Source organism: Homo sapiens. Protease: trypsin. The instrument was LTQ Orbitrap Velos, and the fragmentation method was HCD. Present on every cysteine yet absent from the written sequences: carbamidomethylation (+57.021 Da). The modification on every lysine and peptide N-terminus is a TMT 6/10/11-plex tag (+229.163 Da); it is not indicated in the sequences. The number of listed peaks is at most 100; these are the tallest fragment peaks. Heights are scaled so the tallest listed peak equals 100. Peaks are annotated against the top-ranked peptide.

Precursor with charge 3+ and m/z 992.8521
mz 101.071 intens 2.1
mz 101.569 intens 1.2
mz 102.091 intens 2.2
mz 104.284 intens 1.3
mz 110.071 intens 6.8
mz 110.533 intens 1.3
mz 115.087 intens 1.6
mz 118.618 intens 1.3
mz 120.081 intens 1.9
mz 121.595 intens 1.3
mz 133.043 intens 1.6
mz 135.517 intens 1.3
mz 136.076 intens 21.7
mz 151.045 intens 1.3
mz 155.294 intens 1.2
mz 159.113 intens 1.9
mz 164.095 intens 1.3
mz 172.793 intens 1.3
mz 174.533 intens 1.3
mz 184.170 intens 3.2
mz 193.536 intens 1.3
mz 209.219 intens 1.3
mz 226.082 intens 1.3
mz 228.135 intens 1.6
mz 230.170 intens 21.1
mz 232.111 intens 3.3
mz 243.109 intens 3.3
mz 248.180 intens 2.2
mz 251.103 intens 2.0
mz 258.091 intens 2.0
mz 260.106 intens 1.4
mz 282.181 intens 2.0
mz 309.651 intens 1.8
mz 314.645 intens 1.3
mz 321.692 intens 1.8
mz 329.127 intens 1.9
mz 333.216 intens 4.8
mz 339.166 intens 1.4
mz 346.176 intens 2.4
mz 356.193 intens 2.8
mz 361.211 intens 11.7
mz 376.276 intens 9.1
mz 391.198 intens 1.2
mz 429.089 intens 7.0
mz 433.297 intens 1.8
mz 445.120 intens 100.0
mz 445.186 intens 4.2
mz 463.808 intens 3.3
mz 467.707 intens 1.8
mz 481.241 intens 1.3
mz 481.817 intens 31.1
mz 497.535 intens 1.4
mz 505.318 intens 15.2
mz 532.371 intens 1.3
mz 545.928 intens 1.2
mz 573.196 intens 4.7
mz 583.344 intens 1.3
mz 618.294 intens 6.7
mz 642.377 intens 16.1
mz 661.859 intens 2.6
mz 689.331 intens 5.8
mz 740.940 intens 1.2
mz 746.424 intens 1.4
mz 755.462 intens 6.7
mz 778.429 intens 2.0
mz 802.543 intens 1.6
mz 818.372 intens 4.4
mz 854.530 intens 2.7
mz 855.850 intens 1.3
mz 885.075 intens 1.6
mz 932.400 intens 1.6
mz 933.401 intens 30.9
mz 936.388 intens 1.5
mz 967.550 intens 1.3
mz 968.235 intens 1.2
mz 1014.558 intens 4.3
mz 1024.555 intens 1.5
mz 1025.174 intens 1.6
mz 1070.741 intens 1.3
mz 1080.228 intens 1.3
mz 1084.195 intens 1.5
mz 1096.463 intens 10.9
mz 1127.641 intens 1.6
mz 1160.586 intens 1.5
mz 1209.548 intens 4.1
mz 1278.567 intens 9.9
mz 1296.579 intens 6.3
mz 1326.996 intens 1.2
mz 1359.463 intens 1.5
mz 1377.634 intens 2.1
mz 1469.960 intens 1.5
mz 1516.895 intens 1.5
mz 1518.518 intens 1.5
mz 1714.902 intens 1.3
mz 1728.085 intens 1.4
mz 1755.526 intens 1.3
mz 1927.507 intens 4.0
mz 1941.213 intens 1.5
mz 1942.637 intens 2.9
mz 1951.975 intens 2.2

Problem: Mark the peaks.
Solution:
| m/z | ion |
|---|---|
| 376.276 | y1 |
| 505.318 | y2 |
| 642.377 | y3 |
| 321.692 | y3^2 |
| 755.462 | y4 |
| 854.530 | y5 |
| 1014.558 | y6 |
| 1127.641 | y7 |
| 361.211 | b1 |
| 618.294 | b3 |
| 689.331 | b4 |
| 818.372 | b5 |
| 933.401 | b6 |
| 1096.463 | b7 |
| 1209.548 | b8 |
| 1296.579 | b9 |
| 1278.567 | b9-H2O |
| 1377.634 | b10-H2O |
| 333.216 | a1 |
| 329.127 | internal PCA |
| 356.193 | internal LNQ |
| 573.196 | internal PCAED |
| 101.071 | immonium Q |
| 110.071 | immonium H |
| 133.043 | immonium C(cam) |
| 136.076 | immonium Y |
| 230.170 | whole tag |

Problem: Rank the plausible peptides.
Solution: MPCAEDYLSVVLNQLCVLHEK [very strong, 99%]

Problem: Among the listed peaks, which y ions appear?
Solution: y1, y2, y3, y4, y5, y6 and y7.

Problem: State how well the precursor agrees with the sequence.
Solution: Using the theoretical m/z of 992.8514, one obtains an error of +0.7 ppm.

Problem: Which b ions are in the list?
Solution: b1, b3, b4, b5, b6, b7, b8 and b9.

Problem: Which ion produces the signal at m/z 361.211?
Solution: At m/z 361.211 the ion is b1, which denotes the first residue (M), charge 1+.